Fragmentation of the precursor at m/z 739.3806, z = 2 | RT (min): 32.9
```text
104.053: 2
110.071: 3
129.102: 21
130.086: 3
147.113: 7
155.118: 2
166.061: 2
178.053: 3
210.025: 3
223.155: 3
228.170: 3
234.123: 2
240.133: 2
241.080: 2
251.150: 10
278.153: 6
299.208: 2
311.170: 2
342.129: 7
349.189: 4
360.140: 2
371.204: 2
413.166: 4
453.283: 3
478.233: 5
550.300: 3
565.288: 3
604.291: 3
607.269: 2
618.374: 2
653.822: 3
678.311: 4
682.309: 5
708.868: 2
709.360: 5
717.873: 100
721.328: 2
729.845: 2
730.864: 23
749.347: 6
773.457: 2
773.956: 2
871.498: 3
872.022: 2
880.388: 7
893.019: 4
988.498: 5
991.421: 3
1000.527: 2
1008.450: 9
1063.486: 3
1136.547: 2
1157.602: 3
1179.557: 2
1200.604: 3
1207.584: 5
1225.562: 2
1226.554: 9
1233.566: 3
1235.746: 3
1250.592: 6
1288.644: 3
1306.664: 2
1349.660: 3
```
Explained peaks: y1 +K (147.113); y2 +M (278.153); y3 +A (349.189); y4 +E (478.233); y5 +E (607.269); y6 +A (678.311); y7 +A (749.347); y8 +M (880.388); y9 +Q (1008.450); y10 +K[Carbamyl] (1179.557); y11 +A (1250.592); y12 +V (1349.660); b2 +KV (228.170); b3 +A (299.208); b9 (1000.527); b10++ +E (565.288); b11 +A (1200.604); y1-H2O (129.102); y1-NH3 (130.086); y9-NH3 (991.421); y11-NH3 (1233.566); b4-NH3 (453.283); precursor-NH3++ (730.864); AK[Carbamyl]Q internal (371.204); immonium M (104.053)
Putative IDs:
#1 KVAK[Carbamyl]QMAAEEAMK (prob. 0.80)
#2 K[Carbamyl]VAKQMAAEEAMK (prob. 0.10)
#3 none of these (prob. 0.10)
Too few site-determining ions to place the modification firmly.
Protein: Double-stranded RNA-specific adenosine deaminase (ADAR, P55265)
Position in protein: 666-678
Organism: Homo sapiens
Measured neutral mass: 1476.747 Da

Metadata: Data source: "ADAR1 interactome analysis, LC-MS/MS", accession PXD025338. The sample material stems from Homo sapiens. Digestion: trypsin. Data were collected with HCD fragmentation on Q Exactive.